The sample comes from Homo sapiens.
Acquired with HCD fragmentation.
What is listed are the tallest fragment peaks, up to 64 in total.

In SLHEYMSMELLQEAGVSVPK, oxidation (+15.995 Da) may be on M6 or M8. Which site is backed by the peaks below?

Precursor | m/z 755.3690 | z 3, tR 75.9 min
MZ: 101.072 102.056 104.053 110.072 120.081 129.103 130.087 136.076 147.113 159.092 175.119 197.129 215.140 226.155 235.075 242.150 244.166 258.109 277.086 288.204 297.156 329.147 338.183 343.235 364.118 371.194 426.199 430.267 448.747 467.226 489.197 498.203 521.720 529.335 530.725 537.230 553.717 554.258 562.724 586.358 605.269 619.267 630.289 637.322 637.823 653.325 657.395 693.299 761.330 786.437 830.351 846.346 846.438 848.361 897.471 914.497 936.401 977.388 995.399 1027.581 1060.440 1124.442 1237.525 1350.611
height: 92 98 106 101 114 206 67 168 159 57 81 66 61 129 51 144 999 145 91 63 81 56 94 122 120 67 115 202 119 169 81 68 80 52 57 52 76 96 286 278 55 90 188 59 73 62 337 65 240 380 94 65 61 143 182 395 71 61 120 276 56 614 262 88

The modification must be on M8, not on M6, to fit b6 at 761.330 and b7 at 848.361. SLHEYMSM(+15.99)ELLQEAGVSVPK, with M8 as the site.

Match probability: 99%
Labelled peaks: y1 +K = 147.11 | y2 +P = 244.17 | y3 +V = 343.24 | y4 +S = 430.27 | y5 +V = 529.34 | y6 +G = 586.36 | y7 +A = 657.40 | y8 +E = 786.44 | y9 +Q = 914.50 | y10 +L = 1027.58 | b3 +SLH = 338.18 | b4 +E = 467.23 | b5 +Y = 630.29 | b6 +M = 761.33 | b7 +S = 848.36 | b8 +M(+15.99) = 995.40 | b8++ = 498.20 | b9 +E = 1124.44 | b9++ = 562.72 | b10 +L = 1237.53 | b10++ = 619.27 | b11 +L = 1350.61 | y1-H2O = 129.10 | y1-NH3 = 130.09 | y2-H2O = 226.16 | y9-NH3 = 897.47 | y9-H2O++ = 448.75 | b7-H2O = 830.35 | b8-H2O = 977.39 | b8-H2O++ = 489.20 | b9-CH4SO = 1060.44 | b9-H2O++ = 553.72 | internal-VP = 197.13 | internal-SM(+15.99) = 235.08 | internal-LQ = 242.15 | internal-QE = 258.11 | internal-M(+15.99)E = 277.09 | internal-QEA = 329.15 | internal-SM(+15.99)E = 364.12 | internal-LQE = 371.19 | imm(Q) = 101.07 | imm(E) = 102.06 | imm(M) = 104.05 | imm(H) = 110.07 | imm(Y) = 136.08